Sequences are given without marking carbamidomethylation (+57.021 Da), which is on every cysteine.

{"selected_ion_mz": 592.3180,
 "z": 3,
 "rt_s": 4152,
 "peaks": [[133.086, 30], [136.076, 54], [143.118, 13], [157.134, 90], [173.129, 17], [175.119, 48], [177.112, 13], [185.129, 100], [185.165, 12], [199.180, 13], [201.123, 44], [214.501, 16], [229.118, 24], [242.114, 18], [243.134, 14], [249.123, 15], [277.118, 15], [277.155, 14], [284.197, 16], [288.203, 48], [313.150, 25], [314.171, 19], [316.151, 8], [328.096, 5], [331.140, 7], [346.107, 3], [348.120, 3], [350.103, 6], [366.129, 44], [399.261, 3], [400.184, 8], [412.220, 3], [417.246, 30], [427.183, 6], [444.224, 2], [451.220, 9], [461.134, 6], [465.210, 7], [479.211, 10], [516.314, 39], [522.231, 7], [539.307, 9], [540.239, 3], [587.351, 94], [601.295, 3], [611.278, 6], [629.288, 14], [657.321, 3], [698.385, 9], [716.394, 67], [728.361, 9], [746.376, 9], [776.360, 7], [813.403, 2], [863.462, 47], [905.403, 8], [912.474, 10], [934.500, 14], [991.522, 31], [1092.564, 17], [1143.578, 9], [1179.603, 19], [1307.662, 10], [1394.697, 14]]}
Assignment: AIVPSGASTGAFEAVELR
Match probability: 99%
Mods: none; Measured neutral mass: 1773.932 Da; Residues whose order the peaks leave open: A1-I2, G6-A7
Identified fragments:
y1: 175.119
y2: 288.203
y3: 417.246
y4: 516.314
y5: 587.351
y6: 716.394
y7: 863.462
y8: 934.500
y9: 991.522
y10: 1092.564
y11: 1179.603
y13: 1307.662
y14: 1394.697
y15^2+: 746.376
b2: 185.129
b3: 284.197
b11: 912.474
y6-H2O: 698.385
a2: 157.134
int. VE-CO: 201.123
int. VE: 229.118
int. PSG: 242.114
int. EL: 243.134
int. FE-CO: 249.123
int. FE: 277.118
int. PSGA: 313.150
int. PSGAS: 400.184

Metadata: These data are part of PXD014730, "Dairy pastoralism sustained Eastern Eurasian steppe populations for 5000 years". Recorded for this sample: organism: Homo sapiens (ancient); material: dental calculus; extract: demineralized, SP3 protein extraction. Proteolysis was carried out with trypsin. Instrument for these spectra: Q Exactive.